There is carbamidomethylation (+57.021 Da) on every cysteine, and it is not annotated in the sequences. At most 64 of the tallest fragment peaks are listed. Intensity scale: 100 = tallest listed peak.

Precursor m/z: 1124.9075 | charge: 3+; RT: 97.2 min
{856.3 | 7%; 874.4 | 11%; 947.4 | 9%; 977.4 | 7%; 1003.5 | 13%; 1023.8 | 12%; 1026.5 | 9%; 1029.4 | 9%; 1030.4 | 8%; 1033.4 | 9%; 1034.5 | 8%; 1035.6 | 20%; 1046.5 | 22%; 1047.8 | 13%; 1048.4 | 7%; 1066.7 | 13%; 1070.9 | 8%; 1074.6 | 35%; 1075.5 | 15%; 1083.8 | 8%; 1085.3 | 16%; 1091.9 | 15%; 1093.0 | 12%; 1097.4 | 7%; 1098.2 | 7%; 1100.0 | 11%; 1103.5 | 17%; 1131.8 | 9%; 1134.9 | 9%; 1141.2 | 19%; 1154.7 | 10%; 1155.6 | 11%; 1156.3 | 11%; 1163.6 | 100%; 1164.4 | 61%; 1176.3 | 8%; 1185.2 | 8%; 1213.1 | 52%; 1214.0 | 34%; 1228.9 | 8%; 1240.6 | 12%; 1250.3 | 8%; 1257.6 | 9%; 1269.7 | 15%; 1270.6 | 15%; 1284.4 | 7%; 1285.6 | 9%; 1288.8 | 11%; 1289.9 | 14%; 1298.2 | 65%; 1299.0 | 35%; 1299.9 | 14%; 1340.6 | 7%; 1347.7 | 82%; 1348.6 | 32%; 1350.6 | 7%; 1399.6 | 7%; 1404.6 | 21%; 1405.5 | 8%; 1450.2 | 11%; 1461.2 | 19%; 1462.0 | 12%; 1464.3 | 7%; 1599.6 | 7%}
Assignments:
874.4 y8
1003.5 y9 +E
1074.6 y10 +A
1288.8 y12 +TI
977.4 b8
1048.4 b9 +A
1185.2 b22 2+
1450.2 b27 2+
1176.3 b22-H2O 2+
1340.6 b25-H2O 2+
1075.5 y10 13C
Peptide: FRLDTQDTASSLQSDSTTETIAESIVTTILK isolated at M+1
Posterior probability: 85%
Runners-up: -
Mods: none | Monoisotopic mass: 3370.6991 Da | Share of listed intensity explained: 12% | Neutral mass: 3371.701 Da (M+1 peak)

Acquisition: Proteins were proteolysed with trypsin. MS/MS fragmentation: CID. Fragments were measured at unit resolution, so match them within 0.5 m/z.